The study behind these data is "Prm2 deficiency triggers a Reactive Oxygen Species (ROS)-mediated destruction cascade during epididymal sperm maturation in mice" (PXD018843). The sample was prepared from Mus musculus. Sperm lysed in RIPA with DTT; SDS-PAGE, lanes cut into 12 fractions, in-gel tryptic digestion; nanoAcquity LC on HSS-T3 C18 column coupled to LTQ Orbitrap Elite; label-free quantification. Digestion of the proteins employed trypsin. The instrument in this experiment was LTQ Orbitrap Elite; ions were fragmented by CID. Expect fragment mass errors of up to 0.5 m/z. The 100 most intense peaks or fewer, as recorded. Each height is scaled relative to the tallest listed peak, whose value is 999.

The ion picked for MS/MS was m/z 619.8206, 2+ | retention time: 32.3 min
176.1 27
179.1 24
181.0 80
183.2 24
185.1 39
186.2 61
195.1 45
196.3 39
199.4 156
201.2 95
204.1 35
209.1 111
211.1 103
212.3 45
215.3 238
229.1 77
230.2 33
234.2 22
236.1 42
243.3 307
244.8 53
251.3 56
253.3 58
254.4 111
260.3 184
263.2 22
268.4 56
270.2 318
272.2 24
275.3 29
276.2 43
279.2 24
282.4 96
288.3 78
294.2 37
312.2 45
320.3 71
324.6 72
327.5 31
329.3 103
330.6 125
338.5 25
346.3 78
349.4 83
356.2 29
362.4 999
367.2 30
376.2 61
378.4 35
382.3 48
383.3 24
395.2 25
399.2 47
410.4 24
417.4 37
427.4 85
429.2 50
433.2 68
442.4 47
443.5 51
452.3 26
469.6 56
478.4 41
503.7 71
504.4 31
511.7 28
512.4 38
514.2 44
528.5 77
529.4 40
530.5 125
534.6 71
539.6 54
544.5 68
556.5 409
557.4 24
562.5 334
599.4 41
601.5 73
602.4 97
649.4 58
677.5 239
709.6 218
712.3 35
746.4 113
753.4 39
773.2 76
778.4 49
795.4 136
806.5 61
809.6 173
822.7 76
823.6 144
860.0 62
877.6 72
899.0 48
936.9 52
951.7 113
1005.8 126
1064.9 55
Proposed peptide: SSLELM[+15.9949]SLSQK (confident)
Error: +3.4 ppm | Matched intensity: 34% | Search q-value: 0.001 | From protein: Carboxylesterase 5A (Ces5a, Q6AW46) | Position in protein: 296-306 | Protein's organism: Mus musculus | Order not shown by the fragments: S1-L3, S7-L8, Q10-K11
Peak labels: 275.3 is y2+, 362.4 is y3+, 562.5 is y5+, 709.6 is y6+, 951.7 is y8+, 288.3 is b3+, 417.4 is b4+, 530.5 is b5+, 677.5 is b6+, 877.6 is b8+, 544.5 is y5-H2O+, 270.2 is b3-H2O+, 512.4 is b5-H2O+, 746.4 is b7-H2O+, 260.3 is a3+